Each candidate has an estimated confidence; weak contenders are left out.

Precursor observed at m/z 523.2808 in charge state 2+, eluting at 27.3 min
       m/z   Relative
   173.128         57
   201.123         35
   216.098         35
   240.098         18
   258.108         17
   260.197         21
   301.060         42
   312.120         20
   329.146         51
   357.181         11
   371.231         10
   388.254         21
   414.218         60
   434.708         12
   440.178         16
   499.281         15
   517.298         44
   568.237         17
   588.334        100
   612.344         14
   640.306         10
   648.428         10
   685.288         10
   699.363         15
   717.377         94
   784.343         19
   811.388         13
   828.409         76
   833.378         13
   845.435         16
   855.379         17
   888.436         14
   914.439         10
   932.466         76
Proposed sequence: LSQEAEQLK
Confidence: 0.99
Other contenders: none found
Modified residues: none; Molecular formula: C44H76N12O17; Calculated mass: 1044.5451 Da; Precursor error: +1.8 ppm; Share of listed intensity explained: 74%; Backbone bonds with an ion: 7 of 8; From protein: Apolipoprotein A-IV (LOC106569632, A0A1S3M1D4); Location: 96-104; Neutral mass: 1044.547 Da
Fragment annotation:
- a2, 173.128
- b2, 201.123
- int. SQ, 216.098
- int. QE-H2O, 240.098
- int. QE, 258.108
- y2, 260.197
- int. QEA, 329.146
- y3-NH3, 371.231
- y3, 388.254
- y7-H2O 2+, 414.218
- y4, 517.298
- y5, 588.334
- y6-H2O, 699.363
- y6, 717.377
- y7-NH3, 828.409
- y7, 845.435
- y8, 932.466

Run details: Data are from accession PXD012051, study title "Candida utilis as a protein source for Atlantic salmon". The sample analysed here came from Salmo salar. Sample conditions: material: blood plasma. Enzyme: trypsin. The mass spectrometer was Q Exactive.